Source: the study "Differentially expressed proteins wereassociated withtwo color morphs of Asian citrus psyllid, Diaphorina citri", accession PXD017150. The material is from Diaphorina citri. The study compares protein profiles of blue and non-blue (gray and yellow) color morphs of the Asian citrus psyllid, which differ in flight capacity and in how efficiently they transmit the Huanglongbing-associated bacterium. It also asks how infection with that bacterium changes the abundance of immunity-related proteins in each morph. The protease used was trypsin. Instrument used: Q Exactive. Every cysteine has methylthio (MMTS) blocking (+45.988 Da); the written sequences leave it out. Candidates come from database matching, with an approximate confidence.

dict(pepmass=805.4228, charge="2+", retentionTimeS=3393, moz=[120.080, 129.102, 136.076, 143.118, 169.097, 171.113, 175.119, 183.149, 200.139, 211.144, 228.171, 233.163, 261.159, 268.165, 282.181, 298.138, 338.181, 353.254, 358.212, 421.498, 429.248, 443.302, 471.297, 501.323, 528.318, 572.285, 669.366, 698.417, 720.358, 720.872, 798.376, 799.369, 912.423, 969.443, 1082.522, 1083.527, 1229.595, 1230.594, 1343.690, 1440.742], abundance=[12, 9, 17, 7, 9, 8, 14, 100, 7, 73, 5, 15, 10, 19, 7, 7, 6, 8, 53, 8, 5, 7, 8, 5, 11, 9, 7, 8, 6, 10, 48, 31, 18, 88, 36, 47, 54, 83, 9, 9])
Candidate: VAPIFIGNPEAYYR
Est. probability: 99%
Other contenders: none
Explained intensity: 77%; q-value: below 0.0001; Protein match: folate gamma-glutamyl hydrolase (LOC103506392, A0A3Q0ILW1); Protein's organism: Diaphorina citri
Marked peaks: {"175.12": "y1", "338.18": "y2", "572.29": "y4", "798.38": "y6", "912.42": "y7", "969.44": "y8", "1082.52": "y9", "1229.60": "y10", "171.11": "b2", "268.17": "b3", "528.32": "b5", "698.42": "b7", "143.12": "a2", "169.10": "internal AP", "183.15": "internal PI-CO", "211.14": "internal PI", "233.16": "internal IF-CO", "261.16": "internal IF", "282.18": "internal API", "298.14": "internal PEA", "358.21": "internal PIF", "429.25": "internal APIF", "471.30": "internal PIFI", "120.08": "imm F", "136.08": "imm Y", "1083.53": "y9 M+1"}